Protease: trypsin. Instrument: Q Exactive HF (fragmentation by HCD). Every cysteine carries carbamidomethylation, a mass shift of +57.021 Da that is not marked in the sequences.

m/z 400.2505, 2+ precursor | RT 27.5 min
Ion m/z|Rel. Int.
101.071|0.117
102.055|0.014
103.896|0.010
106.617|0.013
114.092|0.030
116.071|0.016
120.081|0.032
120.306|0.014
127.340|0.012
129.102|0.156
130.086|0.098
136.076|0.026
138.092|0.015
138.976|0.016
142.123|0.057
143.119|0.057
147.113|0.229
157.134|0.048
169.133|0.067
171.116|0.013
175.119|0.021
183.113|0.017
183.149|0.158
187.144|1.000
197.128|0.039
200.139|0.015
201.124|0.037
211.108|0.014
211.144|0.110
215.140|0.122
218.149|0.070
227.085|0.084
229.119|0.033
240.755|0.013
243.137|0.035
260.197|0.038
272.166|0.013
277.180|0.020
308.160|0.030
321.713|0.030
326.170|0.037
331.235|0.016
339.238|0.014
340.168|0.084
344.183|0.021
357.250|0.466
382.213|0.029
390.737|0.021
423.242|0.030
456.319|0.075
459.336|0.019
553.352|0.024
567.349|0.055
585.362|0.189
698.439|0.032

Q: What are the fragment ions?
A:
y1 +K: 147.113
y2 +I: 260.197
y3 +P: 357.250
y4 +V: 456.319
y5 +E: 585.362
y6 +I: 698.439
b2 +TI: 215.140
b3 +E: 344.183
y1-H2O: 129.102
y1-NH3: 130.086
y3-H2O: 339.238
y5-H2O: 567.349
b2-H2O: 197.128
b3-H2O: 326.170
a2: 187.144
int(PI-CO): 183.149
int(EV-CO): 201.124
int(EV-H2O): 211.108
int(PI): 211.144
int(EV): 229.119
E immonium: 102.055

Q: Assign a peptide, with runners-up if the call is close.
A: TIEVPIK
Probability: 99%

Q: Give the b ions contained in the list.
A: b2 and b3.